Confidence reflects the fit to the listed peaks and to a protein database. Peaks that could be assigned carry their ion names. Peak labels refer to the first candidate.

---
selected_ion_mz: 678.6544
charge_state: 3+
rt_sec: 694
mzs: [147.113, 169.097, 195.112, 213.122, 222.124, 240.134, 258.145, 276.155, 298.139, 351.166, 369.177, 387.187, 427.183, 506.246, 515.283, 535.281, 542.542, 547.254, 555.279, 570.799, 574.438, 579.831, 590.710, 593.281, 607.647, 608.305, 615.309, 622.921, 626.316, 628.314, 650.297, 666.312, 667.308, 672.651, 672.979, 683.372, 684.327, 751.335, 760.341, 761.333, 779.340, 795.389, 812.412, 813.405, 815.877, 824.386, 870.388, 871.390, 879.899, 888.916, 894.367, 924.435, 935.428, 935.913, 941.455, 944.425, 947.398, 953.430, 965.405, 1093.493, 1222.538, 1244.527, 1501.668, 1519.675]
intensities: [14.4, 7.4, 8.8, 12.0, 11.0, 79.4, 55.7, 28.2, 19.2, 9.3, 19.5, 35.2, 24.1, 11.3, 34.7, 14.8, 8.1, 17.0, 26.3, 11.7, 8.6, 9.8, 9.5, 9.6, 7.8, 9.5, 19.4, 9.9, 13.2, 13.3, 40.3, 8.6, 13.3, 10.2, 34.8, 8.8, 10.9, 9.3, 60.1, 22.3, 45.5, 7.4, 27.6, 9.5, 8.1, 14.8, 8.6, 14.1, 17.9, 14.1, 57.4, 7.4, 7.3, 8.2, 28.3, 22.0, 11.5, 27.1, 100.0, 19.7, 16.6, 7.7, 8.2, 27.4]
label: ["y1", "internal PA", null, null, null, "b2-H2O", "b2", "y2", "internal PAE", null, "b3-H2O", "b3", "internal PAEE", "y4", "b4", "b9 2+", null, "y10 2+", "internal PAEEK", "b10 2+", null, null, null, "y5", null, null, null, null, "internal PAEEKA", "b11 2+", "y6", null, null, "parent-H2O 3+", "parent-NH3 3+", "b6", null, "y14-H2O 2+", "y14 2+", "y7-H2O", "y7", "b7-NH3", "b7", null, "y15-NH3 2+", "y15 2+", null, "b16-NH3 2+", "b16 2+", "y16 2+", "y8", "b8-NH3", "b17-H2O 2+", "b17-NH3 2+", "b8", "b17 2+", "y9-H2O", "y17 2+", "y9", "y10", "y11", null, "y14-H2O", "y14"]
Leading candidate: KEEKPAEEKADEGSTEEK
Confidence: high, 99%
PTMs: none
Elemental formula: C83H136N22O37
Theoretical neutral mass: 2032.9437 Da
Error: -1.1 ppm
Share of listed intensity explained: 86%
Bonds covered: 15 of 17
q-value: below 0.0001
Protein: NAD-dependent epimerase/dehydratase domain-containing protein (MEDL_32712, A0A8S3SEA7)
Precursor neutral mass: 2032.941 Da
Order not shown by the fragments: P5-A6, T15-E16

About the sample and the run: Origin (species): Mytilus edulis. Sample details: material: digestive gland mitochondria; extract: phosphoprotein enrichment; treatment: normoxic control. The proteins underwent trypsin digestion. The measurements were made on Q Exactive.